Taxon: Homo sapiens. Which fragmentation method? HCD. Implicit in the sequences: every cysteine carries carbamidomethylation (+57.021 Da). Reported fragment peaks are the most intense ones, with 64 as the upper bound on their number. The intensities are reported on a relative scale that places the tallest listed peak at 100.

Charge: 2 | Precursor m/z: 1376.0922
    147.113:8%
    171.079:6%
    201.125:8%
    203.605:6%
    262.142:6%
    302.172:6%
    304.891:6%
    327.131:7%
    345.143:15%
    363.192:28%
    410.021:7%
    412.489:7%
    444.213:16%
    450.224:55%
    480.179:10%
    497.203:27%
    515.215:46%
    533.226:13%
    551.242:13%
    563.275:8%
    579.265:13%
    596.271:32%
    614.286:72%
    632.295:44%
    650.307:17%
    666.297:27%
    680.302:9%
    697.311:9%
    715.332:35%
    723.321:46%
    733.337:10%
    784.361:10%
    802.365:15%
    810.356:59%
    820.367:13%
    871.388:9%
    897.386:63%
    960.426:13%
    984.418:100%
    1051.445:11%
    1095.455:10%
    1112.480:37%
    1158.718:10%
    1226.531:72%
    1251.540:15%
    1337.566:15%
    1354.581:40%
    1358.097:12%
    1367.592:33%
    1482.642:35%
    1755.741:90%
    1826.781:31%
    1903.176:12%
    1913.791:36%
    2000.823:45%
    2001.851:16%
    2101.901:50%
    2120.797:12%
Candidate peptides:
#1 STSSSTVTSSAGSEQQNQSSSGSESTDK (confidence 0.99)
Calculated monoisotopic mass: 2750.1598 Da
Mass error: +3.6 ppm
Cleavages seen: 20 of 27
Protein: RING1 and YY1-binding protein (RYBP, Q8N488)
Position in protein: 181-208
Order taken from the database: S1-T6, G12-E14
Assigned peaks:
147.113 y1
171.079 b2-H2O
201.125 int. TV
262.142 y2
302.172 int. TVT
345.143 b4-H2O
363.192 y3
450.224 y4
533.226 b6-H2O
551.242 b6
579.265 y5
632.295 b7-H2O
650.307 b7
666.297 y6
723.321 y7
733.337 b8-H2O
810.356 y8
820.367 b9-H2O
897.386 y9
984.418 y10
1051.445 y21++
1095.455 y11-NH3
1112.480 y11
1226.531 y12
1251.540 b14-H2O
1337.566 y13-NH3
1354.581 y13
1367.592 p-NH3++
1482.642 y14
1755.741 y17
1826.781 y18
1913.791 y19
2000.823 y20
2101.901 y21